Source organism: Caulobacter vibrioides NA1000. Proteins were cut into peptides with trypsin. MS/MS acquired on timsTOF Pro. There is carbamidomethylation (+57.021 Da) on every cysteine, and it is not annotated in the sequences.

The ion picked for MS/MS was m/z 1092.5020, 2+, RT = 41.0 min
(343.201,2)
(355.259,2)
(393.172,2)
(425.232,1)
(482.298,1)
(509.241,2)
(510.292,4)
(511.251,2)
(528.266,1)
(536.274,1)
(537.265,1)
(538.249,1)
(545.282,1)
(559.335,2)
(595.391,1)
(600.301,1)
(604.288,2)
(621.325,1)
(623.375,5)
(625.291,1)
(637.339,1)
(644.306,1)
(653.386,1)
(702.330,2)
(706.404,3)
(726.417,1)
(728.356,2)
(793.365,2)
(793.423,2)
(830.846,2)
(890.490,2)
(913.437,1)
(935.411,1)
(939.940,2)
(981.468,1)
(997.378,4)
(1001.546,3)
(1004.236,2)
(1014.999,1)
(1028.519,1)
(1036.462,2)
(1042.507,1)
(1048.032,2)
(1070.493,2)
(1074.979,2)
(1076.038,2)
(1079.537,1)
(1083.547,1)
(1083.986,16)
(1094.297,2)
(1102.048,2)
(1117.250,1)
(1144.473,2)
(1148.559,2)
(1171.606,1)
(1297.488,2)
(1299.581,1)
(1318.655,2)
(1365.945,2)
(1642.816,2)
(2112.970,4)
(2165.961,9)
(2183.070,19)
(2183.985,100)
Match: APLVELTYNWDDEEYGGGR
Probability: 90%
Alternatives: n/a
Calculated monoisotopic mass: 2182.9807 Da; Precursor error: +4.0 ppm; Explained intensity: 57%; Backbone bonds with an ion: 7 of 18; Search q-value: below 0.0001; From protein: Lactoylglutathione lyase (CCNA_01375, A0A0H3C7Y0); Position in protein: 58-76; Species: Caulobacter vibrioides; Observed mass: 2182.989 Da; Order taken from the database: P2-E5, T7-Y8, D11-E14, Y15-R19
Ion assignments: 482.298 = a_5, 509.241 = y_5, 510.292 = b_5, 623.375 = b_6, 706.404 = b_7-H2O, 997.378 = y_9, 1001.546 = b_9, 1083.986 = parent-NH3²⁺, 1297.488 = y_11, 2112.970 = y_18, 2183.985 = parent